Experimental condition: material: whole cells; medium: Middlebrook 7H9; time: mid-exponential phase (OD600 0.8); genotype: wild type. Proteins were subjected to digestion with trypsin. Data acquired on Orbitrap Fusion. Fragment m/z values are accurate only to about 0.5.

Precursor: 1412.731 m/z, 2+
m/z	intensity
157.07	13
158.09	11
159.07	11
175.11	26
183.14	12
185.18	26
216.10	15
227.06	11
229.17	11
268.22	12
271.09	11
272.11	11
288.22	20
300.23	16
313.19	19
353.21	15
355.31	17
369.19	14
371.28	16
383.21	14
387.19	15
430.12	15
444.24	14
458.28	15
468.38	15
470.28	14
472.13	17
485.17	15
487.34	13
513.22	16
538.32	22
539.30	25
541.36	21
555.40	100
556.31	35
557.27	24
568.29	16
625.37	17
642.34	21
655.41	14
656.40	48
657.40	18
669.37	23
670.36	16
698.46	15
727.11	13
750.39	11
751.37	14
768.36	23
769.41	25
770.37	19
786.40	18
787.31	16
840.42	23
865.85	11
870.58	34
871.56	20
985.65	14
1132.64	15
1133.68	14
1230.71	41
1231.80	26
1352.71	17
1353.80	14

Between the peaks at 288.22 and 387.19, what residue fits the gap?
Gap: 98.97 | Match: valine (V) | Residue mass: 99.07

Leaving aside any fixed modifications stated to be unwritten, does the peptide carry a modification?
Negative.

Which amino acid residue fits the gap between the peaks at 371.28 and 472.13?
A gap of 100.85 fits threonine (T), residue mass 101.05.

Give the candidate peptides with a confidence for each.
ALADTNTVAVSMIGQGYFDTLTPAVLR
Estimated confidence: 0.99

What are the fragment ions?
y1: 175.11
y2: 288.22
y3: 387.19
y4: 458.28
y5: 555.40
y6: 656.40
y8: 870.58
y9: 985.65
y10: 1132.64
y12: 1352.71
b2: 185.18
b4: 371.28
b5: 472.13
b8: 786.40
y3-H2O: 369.19
y5-NH3: 538.32
b4-H2O: 353.21
b6-H2O: 568.29
b7-H2O: 669.37
b8-H2O: 768.36
b9-NH3: 840.42
a5: 444.24
y1-H2O or a2: 157.07
b8-NH3 or y7: 769.41
y5+i: 556.31
y6+i: 657.40
y8+i: 871.56
y10+i: 1133.68
y12+i: 1353.80

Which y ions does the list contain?
y1, y2, y3, y4, y5, y6, y8, y9, y10 and y12.

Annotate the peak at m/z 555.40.
m/z 555.40 is y5: the last 5 residues (PAVLR), charge 1+.

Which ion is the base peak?
The peak at m/z 555.40 is y5: the last 5 residues (PAVLR), charge 1+.

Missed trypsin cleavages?
None present.